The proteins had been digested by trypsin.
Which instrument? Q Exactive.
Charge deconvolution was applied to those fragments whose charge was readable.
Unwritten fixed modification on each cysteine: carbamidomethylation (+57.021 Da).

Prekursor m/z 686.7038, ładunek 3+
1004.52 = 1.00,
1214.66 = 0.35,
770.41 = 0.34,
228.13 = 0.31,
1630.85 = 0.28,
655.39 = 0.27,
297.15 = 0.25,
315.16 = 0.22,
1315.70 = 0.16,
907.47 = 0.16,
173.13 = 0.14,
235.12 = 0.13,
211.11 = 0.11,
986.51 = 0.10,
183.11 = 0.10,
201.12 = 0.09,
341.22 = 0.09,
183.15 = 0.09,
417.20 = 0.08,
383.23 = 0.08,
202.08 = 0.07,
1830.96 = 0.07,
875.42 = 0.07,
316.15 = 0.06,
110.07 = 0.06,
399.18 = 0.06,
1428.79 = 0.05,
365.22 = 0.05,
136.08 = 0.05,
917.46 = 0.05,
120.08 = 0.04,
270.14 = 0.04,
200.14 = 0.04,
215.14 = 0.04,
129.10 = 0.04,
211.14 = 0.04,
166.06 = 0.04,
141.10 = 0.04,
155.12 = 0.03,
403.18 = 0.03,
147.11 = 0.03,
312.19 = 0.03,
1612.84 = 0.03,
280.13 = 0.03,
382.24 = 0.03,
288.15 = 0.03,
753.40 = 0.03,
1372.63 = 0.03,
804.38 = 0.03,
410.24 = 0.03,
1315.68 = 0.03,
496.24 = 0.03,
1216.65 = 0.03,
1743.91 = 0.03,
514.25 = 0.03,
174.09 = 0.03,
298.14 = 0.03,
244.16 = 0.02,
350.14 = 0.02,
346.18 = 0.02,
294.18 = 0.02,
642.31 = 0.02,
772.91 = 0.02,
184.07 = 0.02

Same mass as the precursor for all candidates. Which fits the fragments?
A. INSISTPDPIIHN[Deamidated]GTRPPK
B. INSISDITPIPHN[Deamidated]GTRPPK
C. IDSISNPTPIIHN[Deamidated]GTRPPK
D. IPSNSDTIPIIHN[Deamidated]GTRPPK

Which one? B, INSISDITPIPHN[Deamidated]GTRPPK.

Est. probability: 99%
Annotation: 147.11 [y1] | 244.16 [y2] | 341.22 [y3] | 655.39 [y6] | 770.41 [y7] | 907.47 [y8] | 1004.52 [y9] | 1214.66 [y11] | 1315.70 [y12] | 1428.79 [y13] | 1630.85 [y15] | 1743.91 [y16] | 1830.96 [y17] | 228.13 [b2] | 315.16 [b3] | 129.10 [y1-H2O] | 986.51 [y9-H2O] | 1612.84 [y15-H2O] | 211.11 [b2-NH3] | 297.15 [b3-H2O] | 298.14 [b3-NH3] | 410.24 [b4-H2O] | 200.14 [a2] | 173.13 [int SI-CO] | 174.09 [int NS-CO] | 183.11 [int SI-H2O] | 183.15 [int PI-CO] | 184.07 [int NS-H2O] | 201.12 [int SI] | 202.08 [int NS] | 211.14 [int PI] | 215.14 [int IT] | 235.12 [int PH] | 270.14 [int SIS-H2O] | 288.15 [int SIS] | 294.18 [int ITP-H2O] | 312.19 [int ITP] | 316.15 [int ISD] | 350.14 [int PHN[Deamidated]] | 403.18 [int SISD] | 417.20 [int SDIT] | 110.07 [imm(H)]